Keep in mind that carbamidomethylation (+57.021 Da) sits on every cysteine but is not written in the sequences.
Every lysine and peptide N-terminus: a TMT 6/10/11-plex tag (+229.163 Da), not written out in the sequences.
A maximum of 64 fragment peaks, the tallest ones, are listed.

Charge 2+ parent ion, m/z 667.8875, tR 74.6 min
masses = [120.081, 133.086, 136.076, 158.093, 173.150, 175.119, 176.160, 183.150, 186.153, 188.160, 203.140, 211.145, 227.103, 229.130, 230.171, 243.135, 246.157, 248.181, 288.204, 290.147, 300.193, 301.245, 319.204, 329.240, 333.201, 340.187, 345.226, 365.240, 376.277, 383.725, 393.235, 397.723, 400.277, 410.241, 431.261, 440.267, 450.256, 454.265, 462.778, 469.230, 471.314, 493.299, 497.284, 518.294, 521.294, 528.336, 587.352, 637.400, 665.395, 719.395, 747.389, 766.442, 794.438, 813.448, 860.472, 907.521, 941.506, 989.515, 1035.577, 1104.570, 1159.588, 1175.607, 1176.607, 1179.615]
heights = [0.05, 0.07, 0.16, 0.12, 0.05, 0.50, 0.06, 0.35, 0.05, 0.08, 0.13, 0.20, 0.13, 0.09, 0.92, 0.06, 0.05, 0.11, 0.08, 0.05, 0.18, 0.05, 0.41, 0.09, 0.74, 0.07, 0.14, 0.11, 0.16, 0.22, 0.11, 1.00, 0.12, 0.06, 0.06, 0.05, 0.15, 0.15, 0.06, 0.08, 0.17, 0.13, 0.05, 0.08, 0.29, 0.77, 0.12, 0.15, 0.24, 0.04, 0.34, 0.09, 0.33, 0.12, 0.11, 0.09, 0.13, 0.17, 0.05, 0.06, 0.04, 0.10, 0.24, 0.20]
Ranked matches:
* VAAGHELQPLA | almost certain
Bonds covered: 9 of 10; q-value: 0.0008; Residues whose order the peaks leave open: L10-A11
Fragment matches:
m/z 203.140: y2
m/z 230.171: tag ion
m/z 300.193: y3
m/z 301.245: a1
m/z 329.240: b1
m/z 333.201: b5²⁺
m/z 397.723: b6²⁺
m/z 400.277: b2
m/z 410.241: y4-H2O
m/z 454.265: b7²⁺
m/z 471.314: b3
m/z 518.294: b8²⁺
m/z 528.336: b4
m/z 637.400: a5
m/z 665.395: b5
m/z 766.442: a6
m/z 794.438: b6
m/z 907.521: b7
m/z 989.515: y10-NH3
m/z 1035.577: b8

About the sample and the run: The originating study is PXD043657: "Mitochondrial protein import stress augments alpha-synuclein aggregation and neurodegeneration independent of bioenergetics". The sample derives from Mus musculus. The sample: material: spinal cord, Triton X-100 insoluble fraction; extract: 0.5% Triton X-100 insoluble fraction. Proteins were cut into peptides with trypsin. Tandem mass spectra were obtained on Orbitrap Fusion Lumos.